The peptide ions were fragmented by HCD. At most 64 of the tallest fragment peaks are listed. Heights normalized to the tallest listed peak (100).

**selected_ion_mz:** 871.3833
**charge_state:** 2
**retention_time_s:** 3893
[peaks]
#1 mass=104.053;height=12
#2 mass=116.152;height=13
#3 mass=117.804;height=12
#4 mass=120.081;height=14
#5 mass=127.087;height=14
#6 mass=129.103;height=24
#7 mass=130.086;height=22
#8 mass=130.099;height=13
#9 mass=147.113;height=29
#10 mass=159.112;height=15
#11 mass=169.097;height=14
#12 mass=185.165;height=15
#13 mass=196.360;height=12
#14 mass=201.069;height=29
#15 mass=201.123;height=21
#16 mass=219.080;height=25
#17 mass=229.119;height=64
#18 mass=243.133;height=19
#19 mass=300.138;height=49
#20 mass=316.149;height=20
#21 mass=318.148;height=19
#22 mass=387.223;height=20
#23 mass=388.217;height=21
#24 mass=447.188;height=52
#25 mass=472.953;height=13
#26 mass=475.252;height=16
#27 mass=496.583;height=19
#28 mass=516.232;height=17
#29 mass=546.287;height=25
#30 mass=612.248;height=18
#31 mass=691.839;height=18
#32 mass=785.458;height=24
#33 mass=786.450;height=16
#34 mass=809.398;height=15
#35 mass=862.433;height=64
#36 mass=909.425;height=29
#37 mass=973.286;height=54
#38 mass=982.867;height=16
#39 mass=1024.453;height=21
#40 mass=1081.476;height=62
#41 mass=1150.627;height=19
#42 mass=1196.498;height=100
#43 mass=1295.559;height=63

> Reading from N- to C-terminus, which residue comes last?
The residue is lysine (K).

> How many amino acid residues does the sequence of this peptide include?
Number of residues: 17.

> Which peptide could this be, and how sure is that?
MSVEVDGN[Deamidated]SFEASGPSK
Probability: 0.99

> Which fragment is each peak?
229.119 int(VE), 1295.559 y13+, 1081.476 y11+, 447.188 b4+, 300.138 b3-H2O+, 201.069 b2-H2O+, 147.113 y1+, 909.425 y9+, 546.287 y6+, 219.080 b2+, 129.103 y1-H2O+, 130.086 y1-NH3+, 1024.453 y10+, 388.217 y4+, 201.123 int(VE-CO), 316.149 int(SVE), 318.148 b3+, 475.252 y5+, 120.081 immonium F, 104.053 immonium M

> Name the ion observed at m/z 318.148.
The m/z 318.148 peak is b3+, meaning the first 3 residues (MSV), charge 1+.